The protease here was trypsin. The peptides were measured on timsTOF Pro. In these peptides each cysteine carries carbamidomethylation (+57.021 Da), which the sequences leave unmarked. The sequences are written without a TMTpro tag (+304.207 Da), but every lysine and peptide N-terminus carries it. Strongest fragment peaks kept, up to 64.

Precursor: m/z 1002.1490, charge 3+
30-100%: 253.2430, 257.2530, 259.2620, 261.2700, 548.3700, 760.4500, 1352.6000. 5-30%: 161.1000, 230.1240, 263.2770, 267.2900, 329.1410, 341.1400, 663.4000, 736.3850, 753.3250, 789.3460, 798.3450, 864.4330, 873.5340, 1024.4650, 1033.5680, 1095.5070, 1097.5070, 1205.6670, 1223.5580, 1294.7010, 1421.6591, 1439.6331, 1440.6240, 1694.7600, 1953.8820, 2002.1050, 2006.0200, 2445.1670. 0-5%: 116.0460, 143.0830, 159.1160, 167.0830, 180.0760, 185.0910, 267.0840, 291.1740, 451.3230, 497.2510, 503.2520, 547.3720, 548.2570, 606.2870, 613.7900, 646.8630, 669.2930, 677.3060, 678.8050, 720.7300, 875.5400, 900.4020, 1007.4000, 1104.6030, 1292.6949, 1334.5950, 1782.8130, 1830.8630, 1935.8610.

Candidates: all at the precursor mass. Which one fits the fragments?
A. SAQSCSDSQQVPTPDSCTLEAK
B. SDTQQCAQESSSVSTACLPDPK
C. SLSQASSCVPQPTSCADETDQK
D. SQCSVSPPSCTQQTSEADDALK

Select B (SDTQQCAQESSSVSTACLPDPK). Matches (b and y ions) = 1 for A, 16 for B, 1 for C and 1 for D.

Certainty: almost certain
Marked peaks: 451.32: y1 | 548.37: y2 | 663.40: y3 | 736.39: b4 | 760.45: y4 | 864.43: b5 | 873.53: y5 | 1024.47: b6 | 1033.57: y6 | 1095.51: b7 | 1104.60: y7 | 1205.67: y8 | 1223.56: b8 | 1292.69: y9 | 1334.60: b9-H2O | 1352.60: b9 | 1439.63: b10 | 1440.62: b10 isotope | 1694.76: b13-H2O | 1953.88: b16-H2O